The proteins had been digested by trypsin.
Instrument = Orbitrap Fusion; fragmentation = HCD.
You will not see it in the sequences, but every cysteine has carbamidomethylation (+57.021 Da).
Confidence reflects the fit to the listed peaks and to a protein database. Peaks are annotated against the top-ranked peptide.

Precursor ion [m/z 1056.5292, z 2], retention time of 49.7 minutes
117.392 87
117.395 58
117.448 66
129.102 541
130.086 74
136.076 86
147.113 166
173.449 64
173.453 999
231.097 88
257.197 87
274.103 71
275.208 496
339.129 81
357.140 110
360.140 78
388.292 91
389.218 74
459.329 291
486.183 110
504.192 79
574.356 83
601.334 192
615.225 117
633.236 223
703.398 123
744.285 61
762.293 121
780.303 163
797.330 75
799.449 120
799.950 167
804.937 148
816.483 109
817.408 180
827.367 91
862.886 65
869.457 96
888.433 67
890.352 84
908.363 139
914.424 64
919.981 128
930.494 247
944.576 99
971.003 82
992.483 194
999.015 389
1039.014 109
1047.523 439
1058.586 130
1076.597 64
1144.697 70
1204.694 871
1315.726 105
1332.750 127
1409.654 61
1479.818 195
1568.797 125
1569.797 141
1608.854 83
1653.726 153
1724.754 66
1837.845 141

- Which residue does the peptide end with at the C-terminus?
  Lysine (K).

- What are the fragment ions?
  {"y(10)+": 1204.694, "y(1)-H2O+": 129.102, "y(2)+": 275.208, "p-H2O++": 1047.523, "y(17)++": 999.015, "y(4)+": 459.329, "b(6)+": 633.236, "y(12)+": 1479.818, "y(1)+": 147.113, "b(7)+": 780.303, "b(14)+": 1653.726, "y(13)++": 804.937, "b(16)+": 1837.845, "b(8)+": 908.363, "y(15)++": 919.981, "y(11)+": 1332.750, "y(6)+": 703.398, "b(7)-H2O+": 762.293, "y(7)-NH3+": 799.449, "b(6)-H2O+": 615.225, "b(5)-H2O+": 486.183, "b(4)-H2O+": 357.140, "y(7)+": 816.483, "y(11)-NH3+": 1315.726, "y(8)+": 944.576, "y(14)++": 869.457, "y(3)+": 388.292, "b(14)++": 827.367, "internal TE": 231.097, "y(2)-H2O+": 257.197, "immonium Y": 136.076, "b(8)-H2O+": 890.352, "y(5)+": 574.356, "y(13)+": 1608.854, "b(5)+": 504.192, "internal TEE": 360.140, "y(1)-NH3+": 130.086, "internal PYK": 389.218, "b(3)+": 274.103, "b(15)+": 1724.754, "b(15)++": 862.886, "b(12)+": 1409.654}

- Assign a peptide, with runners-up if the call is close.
  DGTTEEFQPYKIEDAIKK (secure, 99%)

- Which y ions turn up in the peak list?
  y1, y2, y3, y4, y5, y6, y7, y8, y10, y11, y12, y13, y14, y15 and y17.

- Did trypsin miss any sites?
  Missed after K11 and K17; count 2.